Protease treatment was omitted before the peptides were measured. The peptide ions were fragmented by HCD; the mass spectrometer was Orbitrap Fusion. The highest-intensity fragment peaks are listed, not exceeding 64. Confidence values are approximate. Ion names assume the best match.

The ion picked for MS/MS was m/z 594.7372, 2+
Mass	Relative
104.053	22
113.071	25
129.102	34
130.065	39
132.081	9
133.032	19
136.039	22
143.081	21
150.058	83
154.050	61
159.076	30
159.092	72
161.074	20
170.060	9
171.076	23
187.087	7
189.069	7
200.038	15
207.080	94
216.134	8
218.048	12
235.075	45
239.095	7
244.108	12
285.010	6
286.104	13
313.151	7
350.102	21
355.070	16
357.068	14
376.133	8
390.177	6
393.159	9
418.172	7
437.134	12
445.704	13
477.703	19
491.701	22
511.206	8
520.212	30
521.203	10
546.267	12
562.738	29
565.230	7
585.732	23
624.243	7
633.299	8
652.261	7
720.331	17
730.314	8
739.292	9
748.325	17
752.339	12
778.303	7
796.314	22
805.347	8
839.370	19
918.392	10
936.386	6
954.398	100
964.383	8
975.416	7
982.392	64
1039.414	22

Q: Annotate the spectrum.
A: 104.053 imm(M), 150.058 y1, 159.092 imm(W), 171.076 b2-CH4SO, 189.069 y2-H2O, 207.080 y2, 216.134 internal-SK, 235.075 b2, 244.108 internal-GW, 286.104 b3-CH4SO, 350.102 b3, 393.159 y3, 418.172 internal-SSGW, 437.134 b4, 477.703 y9²⁺, 491.701 b9²⁺, 511.206 b10-H2O²⁺, 520.212 b10²⁺, 562.738 precursor-CH4SO²⁺, 565.230 b5, 585.732 precursor-H2O²⁺, 624.243 y6, 652.261 b6, 739.292 b7, 752.339 y7, 778.303 b8-H2O, 796.314 b8, 839.370 y8, 918.392 b9-CH4SO, 936.386 y9-H2O, 954.398 y9, 964.383 b9-H2O, 975.416 b10-CH4SO, 982.392 b9, 1039.414 b10

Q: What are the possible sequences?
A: SM(+15.99)DSKSSGWGM
Posterior probability: 0.99

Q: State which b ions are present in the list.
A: b2, b3, b4, b5, b6, b7, b8, b9 and b10.

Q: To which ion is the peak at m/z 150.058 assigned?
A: m/z 150.058 represents y1, namely the last residue (M), charge 1+.

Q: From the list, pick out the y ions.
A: y1, y2, y3, y6, y7, y8 and y9.

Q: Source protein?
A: TAR DNA-binding protein 43 (TARDBP, Q13148), residues 404 to 414.